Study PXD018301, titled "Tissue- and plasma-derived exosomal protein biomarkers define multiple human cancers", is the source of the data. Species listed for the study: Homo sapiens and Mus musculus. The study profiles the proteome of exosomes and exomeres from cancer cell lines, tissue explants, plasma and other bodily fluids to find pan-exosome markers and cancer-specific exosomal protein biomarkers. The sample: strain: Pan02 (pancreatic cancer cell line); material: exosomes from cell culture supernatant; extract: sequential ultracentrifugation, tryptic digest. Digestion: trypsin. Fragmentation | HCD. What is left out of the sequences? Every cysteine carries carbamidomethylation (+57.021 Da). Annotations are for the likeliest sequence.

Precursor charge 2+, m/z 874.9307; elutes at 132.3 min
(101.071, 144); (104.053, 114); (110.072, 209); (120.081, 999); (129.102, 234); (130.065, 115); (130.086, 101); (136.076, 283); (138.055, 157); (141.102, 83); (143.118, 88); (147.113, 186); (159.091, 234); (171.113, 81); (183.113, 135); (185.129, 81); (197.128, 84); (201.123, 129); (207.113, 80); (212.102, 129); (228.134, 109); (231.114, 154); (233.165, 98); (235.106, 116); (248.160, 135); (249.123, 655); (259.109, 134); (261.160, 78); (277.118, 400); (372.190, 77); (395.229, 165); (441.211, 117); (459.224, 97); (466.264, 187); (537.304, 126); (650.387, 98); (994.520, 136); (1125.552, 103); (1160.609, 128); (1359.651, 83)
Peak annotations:
- y1, 147.113
- y2, 248.160
- y3, 395.229
- y4, 466.264
- y5, 537.304
- y6, 650.387
- y9, 994.520
- y10, 1125.552
- y12, 1359.651
- b2, 277.118
- y1-H2O, 129.102
- y1-NH3, 130.086
- b2-H2O, 259.109
- b3-H2O, 372.190
- b4-H2O, 459.224
- a2, 249.123
- int LS-H2O, 183.113
- int LA, 185.129
- int LS, 201.123
- int SF-CO, 207.113
- int FL-CO, 233.165
- int SF, 235.106
- int FL, 261.160
- imm M, 104.053
- imm F, 120.081
Ranking:
#1 EFLSFMNTELAAFTK, probability 99%
Mods: none | Monoisotopic mass: 1747.8491 Da | Precursor mass error: -1.3 ppm | Bond coverage: 10 of 14 | Observed mass: 1747.847 Da | Peptide ends: one end was not made by the enzyme | Order not shown by the fragments: E1-F2, S4-F5, N7-E9